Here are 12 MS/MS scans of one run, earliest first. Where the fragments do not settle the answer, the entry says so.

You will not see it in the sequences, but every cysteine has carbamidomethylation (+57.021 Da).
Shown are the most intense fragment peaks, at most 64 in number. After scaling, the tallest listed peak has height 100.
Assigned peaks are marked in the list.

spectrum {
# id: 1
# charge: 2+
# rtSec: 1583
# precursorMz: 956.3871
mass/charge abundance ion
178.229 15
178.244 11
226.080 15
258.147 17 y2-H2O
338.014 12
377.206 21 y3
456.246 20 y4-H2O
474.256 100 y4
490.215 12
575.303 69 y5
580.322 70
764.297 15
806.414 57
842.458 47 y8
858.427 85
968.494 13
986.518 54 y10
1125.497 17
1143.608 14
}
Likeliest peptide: SSSSS[+79.9663]SS[+79.9663]GVGSPAVTPTEK
Estimated probability: 0.05
Competing matches: SSSS[+79.9663]SSS[+79.9663]GVGSPAVTPTEK - 0.05; SSSSS[+79.9663]S[+79.9663]SGVGSPAVTPTEK - 0.05; SSSS[+79.9663]SS[+79.9663]SGVGSPAVTPTEK - 0.05
Localization is not certain.

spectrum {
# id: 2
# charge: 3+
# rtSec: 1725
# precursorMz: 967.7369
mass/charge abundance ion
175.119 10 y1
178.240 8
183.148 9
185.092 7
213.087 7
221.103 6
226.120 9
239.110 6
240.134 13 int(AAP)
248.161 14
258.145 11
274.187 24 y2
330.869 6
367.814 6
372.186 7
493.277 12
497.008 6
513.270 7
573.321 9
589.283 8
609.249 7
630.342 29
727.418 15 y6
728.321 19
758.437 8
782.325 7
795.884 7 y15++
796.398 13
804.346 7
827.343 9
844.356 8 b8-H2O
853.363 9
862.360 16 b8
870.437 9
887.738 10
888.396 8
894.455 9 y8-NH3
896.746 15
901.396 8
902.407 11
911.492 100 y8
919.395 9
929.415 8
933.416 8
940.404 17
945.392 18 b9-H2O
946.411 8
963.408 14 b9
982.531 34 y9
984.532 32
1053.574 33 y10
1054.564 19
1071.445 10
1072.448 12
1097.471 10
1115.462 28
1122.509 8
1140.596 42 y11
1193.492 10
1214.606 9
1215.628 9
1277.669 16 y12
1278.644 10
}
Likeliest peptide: SRDESASETS[+79.9663]T[+79.9663]PSEHSAAPSPQVEVR
Estimated probability: 0.40
Competing matches: SRDESASET[+79.9663]ST[+79.9663]PSEHSAAPSPQVEVR - 0.10; SRDESASETST[+79.9663]PS[+79.9663]EHSAAPSPQVEVR - 0.10; S[+79.9663]RDESASETST[+79.9663]PSEHSAAPSPQVEVR - 0.05
Localization is not certain.

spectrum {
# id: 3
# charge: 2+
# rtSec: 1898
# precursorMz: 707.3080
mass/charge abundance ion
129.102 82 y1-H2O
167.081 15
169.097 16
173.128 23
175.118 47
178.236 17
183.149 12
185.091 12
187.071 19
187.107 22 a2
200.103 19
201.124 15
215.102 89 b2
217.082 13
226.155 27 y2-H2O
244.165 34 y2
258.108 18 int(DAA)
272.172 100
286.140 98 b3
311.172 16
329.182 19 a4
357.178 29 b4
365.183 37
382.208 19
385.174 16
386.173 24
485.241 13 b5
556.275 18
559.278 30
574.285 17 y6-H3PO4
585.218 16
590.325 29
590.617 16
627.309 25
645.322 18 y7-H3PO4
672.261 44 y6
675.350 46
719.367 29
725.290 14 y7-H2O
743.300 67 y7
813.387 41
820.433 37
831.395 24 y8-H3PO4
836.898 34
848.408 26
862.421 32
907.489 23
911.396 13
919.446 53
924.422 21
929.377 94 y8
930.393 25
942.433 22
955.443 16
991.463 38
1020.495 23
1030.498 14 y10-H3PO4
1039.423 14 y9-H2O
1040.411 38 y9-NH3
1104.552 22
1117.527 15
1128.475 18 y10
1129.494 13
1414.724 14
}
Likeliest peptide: VDAAQWASSSS[+79.9663]PK
Estimated probability: 0.80
Competing matches: VDAAQWASSS[+79.9663]SPK - 0.10; VDAAQWASS[+79.9663]SSPK - 0.05
Localization is not certain.

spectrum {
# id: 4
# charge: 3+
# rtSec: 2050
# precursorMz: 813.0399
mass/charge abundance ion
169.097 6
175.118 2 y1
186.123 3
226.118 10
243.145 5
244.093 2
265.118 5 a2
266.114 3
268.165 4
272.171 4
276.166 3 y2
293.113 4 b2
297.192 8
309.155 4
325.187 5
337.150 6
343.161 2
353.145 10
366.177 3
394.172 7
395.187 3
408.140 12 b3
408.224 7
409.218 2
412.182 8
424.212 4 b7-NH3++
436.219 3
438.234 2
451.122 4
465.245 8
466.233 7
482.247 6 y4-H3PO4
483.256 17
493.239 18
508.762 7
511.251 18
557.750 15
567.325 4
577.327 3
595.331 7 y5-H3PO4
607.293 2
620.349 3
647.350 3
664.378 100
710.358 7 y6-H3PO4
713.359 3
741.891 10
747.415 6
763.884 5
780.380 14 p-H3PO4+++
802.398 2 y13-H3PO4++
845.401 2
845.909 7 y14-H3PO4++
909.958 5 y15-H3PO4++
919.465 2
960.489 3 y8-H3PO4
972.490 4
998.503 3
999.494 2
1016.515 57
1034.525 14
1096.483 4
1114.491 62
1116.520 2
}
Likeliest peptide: YEDIKSKEEQELHDIHS[+79.9663]TR
Estimated probability: 0.85
Competing matches: none found
Monoisotopic mass: 2436.0958 Da
Intensity explained: 14%
Bond coverage: 4 of 18

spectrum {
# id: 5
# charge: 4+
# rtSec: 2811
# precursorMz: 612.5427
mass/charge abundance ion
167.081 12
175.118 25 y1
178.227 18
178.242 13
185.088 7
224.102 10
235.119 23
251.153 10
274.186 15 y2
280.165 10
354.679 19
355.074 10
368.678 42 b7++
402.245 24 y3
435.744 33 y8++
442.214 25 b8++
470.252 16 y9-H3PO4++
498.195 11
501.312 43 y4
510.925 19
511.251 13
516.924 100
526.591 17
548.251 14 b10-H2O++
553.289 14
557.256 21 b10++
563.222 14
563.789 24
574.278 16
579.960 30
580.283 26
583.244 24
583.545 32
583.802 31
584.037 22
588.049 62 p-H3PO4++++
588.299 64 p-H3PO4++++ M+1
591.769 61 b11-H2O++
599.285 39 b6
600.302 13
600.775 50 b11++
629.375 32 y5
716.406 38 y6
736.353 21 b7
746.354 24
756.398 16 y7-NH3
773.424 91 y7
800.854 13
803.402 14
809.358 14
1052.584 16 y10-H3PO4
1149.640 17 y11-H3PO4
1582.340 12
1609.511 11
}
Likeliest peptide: RGAQADHFTESPLS[+79.9663]PGSQVQVR
Estimated probability: 0.98
Competing matches: none found
Monoisotopic mass: 2446.1391 Da
Intensity explained: 55%
Bond coverage: 13 of 21

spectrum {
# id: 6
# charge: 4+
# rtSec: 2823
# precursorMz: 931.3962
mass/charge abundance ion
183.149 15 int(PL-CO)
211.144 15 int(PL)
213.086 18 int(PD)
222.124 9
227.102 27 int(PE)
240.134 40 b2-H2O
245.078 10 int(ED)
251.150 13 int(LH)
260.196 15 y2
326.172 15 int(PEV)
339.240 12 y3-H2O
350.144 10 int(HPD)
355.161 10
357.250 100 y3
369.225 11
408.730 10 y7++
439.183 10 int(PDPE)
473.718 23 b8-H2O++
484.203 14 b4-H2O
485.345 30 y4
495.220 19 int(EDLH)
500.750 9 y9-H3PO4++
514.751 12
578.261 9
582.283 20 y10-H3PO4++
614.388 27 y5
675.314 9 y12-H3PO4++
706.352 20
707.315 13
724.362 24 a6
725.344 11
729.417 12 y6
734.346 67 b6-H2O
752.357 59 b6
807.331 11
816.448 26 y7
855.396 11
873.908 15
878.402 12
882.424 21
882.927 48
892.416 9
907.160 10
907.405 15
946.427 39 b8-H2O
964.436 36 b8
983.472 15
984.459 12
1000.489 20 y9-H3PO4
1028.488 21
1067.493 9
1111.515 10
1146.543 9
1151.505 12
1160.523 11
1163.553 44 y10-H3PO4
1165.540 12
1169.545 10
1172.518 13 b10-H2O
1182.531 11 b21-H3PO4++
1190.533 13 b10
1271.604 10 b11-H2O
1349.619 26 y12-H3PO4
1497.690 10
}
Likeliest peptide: EKEDLHPDPEVQS[+79.9663]AKDETFGEYS[+79.9663]DSDEKPLK
Estimated probability: 0.70
Competing matches: EKEDLHPDPEVQSAKDET[+79.9663]FGEYS[+79.9663]DSDEKPLK - 0.20
Localization is not certain.

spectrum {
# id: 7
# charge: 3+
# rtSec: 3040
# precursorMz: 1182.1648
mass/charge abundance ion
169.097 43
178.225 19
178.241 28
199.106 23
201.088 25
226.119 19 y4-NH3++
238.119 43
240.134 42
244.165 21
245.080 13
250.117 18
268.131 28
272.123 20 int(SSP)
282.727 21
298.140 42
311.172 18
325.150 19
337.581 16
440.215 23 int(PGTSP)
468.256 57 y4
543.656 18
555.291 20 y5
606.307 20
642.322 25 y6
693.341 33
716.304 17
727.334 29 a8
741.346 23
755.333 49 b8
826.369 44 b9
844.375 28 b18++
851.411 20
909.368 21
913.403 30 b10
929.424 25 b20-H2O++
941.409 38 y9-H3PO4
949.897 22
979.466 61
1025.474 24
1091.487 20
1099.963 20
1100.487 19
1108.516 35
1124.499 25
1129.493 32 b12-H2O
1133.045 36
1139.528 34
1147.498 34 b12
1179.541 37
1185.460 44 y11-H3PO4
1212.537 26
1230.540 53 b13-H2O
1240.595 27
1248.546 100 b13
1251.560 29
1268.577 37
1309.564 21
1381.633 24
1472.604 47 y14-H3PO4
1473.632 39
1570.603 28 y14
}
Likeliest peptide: GEGSSSLHASSFTPGTSPTSVSSLDEDS[+79.9663]DSSPSHK
Estimated probability: 0.70
Competing matches: GEGSSSLHASSFTPGTSPTSVSS[+79.9663]LDEDSDSSPSHK - 0.10
Localization is not certain.

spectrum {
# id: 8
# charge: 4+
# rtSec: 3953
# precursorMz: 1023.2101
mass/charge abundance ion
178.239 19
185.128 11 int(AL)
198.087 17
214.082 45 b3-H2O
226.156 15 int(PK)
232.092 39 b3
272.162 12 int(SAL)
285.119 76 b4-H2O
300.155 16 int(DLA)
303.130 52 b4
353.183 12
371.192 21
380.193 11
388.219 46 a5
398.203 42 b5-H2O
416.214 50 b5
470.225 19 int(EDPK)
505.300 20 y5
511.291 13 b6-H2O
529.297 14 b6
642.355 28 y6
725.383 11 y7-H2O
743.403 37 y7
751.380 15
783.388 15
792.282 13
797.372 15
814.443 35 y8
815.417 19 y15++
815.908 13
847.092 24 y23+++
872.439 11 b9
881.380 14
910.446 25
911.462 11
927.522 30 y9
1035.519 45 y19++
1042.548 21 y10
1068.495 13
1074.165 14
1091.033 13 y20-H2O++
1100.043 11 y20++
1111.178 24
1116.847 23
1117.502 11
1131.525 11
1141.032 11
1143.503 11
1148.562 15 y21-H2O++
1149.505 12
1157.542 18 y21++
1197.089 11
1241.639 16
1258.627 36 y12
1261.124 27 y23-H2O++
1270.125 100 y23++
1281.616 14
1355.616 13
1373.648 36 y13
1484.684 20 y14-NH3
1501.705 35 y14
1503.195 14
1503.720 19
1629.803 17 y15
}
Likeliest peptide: SGSALLQSQS[+79.9663]S[+79.9663]TEDPKDEPTELKQDSEDLATHSSALK
Estimated probability: 0.30
Competing matches: SGSALLQSQSS[+79.9663]T[+79.9663]EDPKDEPTELKQDSEDLATHSSALK - 0.20; SGSALLQSQS[+79.9663]ST[+79.9663]EDPKDEPTELKQDSEDLATHSSALK - 0.15; SGSALLQS[+79.9663]QS[+79.9663]STEDPKDEPTELKQDSEDLATHSSALK - 0.15
Localization is not certain.

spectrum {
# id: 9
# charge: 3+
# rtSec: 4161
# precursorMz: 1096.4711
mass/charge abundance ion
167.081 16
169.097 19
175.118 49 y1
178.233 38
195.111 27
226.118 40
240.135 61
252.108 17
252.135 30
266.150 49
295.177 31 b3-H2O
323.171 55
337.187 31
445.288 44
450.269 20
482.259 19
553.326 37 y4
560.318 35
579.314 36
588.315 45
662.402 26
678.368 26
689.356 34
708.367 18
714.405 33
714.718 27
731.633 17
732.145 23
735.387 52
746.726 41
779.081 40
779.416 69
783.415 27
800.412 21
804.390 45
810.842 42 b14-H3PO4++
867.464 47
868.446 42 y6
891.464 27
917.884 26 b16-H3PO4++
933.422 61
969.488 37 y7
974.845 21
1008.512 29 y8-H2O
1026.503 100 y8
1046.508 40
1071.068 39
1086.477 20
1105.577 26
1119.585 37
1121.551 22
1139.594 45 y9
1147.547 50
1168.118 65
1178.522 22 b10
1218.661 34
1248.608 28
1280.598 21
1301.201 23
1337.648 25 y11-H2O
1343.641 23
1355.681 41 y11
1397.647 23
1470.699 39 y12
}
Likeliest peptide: ALQQHQHGYDS[+79.9663]DEEVDSELGTWEHQLR
Estimated probability: 0.90
Competing matches: none found
Monoisotopic mass: 3286.3953 Da
Intensity explained: 25%
Bond coverage: 9 of 26

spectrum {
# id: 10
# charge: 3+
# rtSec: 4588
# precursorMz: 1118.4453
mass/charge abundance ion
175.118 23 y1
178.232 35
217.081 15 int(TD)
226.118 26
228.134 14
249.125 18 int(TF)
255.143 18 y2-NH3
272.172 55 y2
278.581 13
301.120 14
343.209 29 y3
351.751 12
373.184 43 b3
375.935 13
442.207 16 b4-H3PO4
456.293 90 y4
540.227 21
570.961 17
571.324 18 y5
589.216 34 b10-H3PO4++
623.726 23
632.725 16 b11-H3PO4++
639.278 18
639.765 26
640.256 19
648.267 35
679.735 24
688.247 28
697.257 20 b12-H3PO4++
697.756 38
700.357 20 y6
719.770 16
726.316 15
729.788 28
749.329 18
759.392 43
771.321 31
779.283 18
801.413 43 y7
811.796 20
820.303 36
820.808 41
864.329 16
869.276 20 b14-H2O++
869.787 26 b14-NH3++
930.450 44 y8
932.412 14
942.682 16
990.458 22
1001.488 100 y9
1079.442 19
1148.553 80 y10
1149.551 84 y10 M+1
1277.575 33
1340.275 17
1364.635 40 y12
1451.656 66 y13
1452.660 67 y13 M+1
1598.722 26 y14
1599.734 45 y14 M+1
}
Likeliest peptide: RTDS[+79.9663]THS[+79.9663]SNESEYTFSSEFAETEDIAPR
Estimated probability: 0.20
Competing matches: RTDS[+79.9663]THSS[+79.9663]NESEYTFSSEFAETEDIAPR - 0.20; RTDS[+79.9663]T[+79.9663]HSSNESEYTFSSEFAETEDIAPR - 0.15; RTDSTHS[+79.9663]S[+79.9663]NESEYTFSSEFAETEDIAPR - 0.15
Localization is not certain.

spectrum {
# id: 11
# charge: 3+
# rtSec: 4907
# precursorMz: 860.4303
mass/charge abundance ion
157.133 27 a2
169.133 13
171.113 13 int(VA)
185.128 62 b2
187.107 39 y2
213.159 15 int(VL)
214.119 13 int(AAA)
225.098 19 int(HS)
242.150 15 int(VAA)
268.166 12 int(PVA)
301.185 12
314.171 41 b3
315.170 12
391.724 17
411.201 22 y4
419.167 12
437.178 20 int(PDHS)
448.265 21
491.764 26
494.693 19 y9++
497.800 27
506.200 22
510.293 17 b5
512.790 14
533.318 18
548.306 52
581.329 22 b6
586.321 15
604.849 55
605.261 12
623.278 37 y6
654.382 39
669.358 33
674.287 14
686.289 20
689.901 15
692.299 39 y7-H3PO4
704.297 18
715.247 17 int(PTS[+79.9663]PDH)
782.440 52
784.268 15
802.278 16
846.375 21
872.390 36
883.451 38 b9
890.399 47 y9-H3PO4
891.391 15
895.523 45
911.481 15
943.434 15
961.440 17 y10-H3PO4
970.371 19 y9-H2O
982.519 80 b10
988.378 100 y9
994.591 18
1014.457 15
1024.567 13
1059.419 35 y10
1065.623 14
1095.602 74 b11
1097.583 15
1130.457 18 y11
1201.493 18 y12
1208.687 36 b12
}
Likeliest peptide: LAEPVASSQVLIVAAAAPTS[+79.9663]PDHSPA
Estimated probability: 0.99
Competing matches: none found
Monoisotopic mass: 2578.2680 Da
Intensity explained: 55%
Bond coverage: 15 of 25

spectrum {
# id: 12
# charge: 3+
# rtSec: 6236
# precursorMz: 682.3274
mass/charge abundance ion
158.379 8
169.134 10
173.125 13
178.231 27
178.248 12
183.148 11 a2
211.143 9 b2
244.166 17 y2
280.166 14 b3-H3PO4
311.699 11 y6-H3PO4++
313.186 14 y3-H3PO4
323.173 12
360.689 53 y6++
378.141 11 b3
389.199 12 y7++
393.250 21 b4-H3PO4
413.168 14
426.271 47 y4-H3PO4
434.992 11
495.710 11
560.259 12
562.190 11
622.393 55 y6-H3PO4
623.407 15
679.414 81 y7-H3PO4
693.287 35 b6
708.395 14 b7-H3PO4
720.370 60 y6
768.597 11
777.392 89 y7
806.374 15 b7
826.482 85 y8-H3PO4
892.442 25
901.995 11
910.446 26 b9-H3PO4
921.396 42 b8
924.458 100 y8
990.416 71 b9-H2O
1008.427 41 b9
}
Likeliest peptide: LPS[+79.9663]ISDLDSIFGPVLS[+79.9663]PK
Estimated probability: 0.85
Competing matches: LPSIS[+79.9663]DLDSIFGPVLS[+79.9663]PK - 0.10
Localization is not certain.
Monoisotopic mass: 2043.9571 Da
Intensity explained: 82%
Bond coverage: 10 of 17

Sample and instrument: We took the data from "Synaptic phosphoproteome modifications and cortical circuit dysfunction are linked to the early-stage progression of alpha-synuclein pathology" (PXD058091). Source species: Mus musculus. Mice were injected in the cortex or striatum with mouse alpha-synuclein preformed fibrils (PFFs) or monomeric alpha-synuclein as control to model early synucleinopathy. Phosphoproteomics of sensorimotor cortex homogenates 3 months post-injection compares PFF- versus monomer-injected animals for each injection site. Sample details: strain: C57; material: sensorimotor cortex homogenate; treatment: alpha-synuclein preformed fibrils; time: 3 months post-injection; extract: phosphopeptide enrichment (PolyMAC). For digestion, trypsin was used. Measured on Orbitrap Fusion Lumos (HCD).